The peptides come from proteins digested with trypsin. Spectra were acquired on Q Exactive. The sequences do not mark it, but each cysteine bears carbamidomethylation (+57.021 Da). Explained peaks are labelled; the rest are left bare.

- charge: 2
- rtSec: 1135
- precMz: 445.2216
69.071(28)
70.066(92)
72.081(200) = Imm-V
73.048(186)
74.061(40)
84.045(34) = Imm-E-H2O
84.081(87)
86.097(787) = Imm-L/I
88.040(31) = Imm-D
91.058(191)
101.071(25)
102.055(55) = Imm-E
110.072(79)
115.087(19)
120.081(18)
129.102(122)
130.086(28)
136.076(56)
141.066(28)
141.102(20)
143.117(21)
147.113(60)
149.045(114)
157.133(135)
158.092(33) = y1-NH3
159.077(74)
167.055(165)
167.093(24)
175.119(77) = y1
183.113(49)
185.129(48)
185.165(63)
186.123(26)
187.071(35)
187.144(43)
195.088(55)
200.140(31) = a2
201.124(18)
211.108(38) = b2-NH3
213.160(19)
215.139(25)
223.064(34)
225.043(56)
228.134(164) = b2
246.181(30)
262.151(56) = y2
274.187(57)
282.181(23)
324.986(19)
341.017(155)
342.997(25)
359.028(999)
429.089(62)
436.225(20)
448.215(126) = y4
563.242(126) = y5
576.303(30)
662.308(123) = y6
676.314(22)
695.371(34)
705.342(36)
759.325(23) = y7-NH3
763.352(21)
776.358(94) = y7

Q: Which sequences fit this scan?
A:
- INVDGESR - high

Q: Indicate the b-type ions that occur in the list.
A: b2.

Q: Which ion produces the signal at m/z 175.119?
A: Ion y1 is the peak at m/z 175.119: the last residue (R), charge 1+.

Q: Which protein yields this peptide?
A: Citramalate synthase (F7D13_02475, A0ABX6EFU2, Methylocystis rosea), residues 434 to 441 (shared; other genes: 1).